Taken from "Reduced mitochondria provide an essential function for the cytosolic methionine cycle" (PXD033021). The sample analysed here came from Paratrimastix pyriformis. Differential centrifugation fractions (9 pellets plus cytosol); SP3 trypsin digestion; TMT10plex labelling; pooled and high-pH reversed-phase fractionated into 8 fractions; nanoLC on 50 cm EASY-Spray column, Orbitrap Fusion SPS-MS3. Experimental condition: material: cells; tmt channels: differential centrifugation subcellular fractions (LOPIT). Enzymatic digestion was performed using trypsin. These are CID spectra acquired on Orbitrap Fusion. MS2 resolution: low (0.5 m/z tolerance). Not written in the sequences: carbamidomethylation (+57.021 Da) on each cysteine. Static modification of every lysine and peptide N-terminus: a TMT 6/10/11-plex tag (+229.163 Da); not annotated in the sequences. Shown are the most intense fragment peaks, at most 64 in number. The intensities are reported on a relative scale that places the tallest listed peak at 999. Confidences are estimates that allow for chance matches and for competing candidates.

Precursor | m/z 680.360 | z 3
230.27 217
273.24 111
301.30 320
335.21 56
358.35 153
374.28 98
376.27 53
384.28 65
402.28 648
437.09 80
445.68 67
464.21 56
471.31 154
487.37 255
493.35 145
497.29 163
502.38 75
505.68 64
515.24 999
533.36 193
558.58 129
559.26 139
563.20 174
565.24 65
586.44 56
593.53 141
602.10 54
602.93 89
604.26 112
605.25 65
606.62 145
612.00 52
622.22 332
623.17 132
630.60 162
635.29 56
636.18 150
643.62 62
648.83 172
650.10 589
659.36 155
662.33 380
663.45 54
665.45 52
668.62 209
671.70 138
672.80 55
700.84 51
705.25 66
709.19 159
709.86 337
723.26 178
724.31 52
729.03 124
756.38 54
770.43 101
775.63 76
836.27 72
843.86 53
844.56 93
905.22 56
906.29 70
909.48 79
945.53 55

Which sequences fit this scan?
TNGTTVSLISLTGTECR
Estimated confidence: 99%

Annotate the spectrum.
335.21 y2+ | 464.21 y3+ | 493.35 b8-H2O++ | 559.26 b9++ | 565.24 y4+ | 593.53 b10-H2O++ | 604.26 y5-H2O+ | 622.22 y5+ | 623.17 y5+ iso1 | 650.10 b11-H2O++ | 659.36 b11++ or y12-H2O++ | 668.62 y12++ | 705.25 y6-H2O+ | 709.86 b12++ | 723.26 y6+ | 724.31 y6+ iso1 | 729.03 b13-H2O++ | 836.27 y7+

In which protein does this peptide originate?
RING-type E3 ubiquitin transferase (PAPYR_300, A0ABQ8UZ66), residues 726 to 742.

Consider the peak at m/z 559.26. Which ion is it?
The identity of the m/z 559.26 peak is b9++: the first 9 residues (TNGTTVSLI), charge 2+.

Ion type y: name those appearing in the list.
y2, y3, y4, y5, y6, y7 and y12.

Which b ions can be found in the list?
b9 and b12.